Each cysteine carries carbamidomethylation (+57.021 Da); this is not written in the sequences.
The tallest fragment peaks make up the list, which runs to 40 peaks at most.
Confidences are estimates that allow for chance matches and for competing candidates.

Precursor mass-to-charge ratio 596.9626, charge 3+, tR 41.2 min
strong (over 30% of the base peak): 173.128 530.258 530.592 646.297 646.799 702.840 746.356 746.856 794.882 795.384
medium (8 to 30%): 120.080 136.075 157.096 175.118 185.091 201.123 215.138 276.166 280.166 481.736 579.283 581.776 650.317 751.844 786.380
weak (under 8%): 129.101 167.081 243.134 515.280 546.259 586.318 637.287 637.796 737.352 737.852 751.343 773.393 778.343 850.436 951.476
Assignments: int(PS-CO) 157.096, int(PS-H2O) 167.081, a2 173.128, y1 175.118, int(PS) 185.091, b2 201.123, int(LE-CO) 215.138, int(LE) 243.134, y2 276.166, b3-H2O 280.166, y9²⁺ 481.736, y15³⁺ 530.258, y15³⁺ M+1 530.592, y10²⁺ 546.259, y11²⁺ 581.776, y12-H2O²⁺ 637.287, y12²⁺ 646.297, y12²⁺ M+1 646.799, y13²⁺ 702.840, y14-H2O²⁺ 737.352, y14-H2O²⁺ M+1 737.852, y14²⁺ 746.356, y14²⁺ M+1 746.856, y7-H2O 786.380, y15²⁺ 794.882, y15²⁺ M+1 795.384
Top candidate: SLPSLEAETGGDRAETR
Match confidence: near certain
Formula: C72H121N23O30; Mass error: +0.6 ppm; Bonds covered: 9 of 16; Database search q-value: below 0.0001; Protein match: Tyrosine kinase-like (TKL) protein (TGME49_301270, A0A125YK18); Organism: Toxoplasma gondii; Measured neutral mass: 1787.866 Da; Order not fixed by the main ion series: S1-L2, T9-E15

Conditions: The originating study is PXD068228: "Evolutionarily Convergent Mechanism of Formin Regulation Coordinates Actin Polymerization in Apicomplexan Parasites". Sample from Toxoplasma gondii ME49. Sample conditions: strain: ME49; extract: in-gel tryptic digest. Digestion was done with trypsin. Instrument = Orbitrap Eclipse.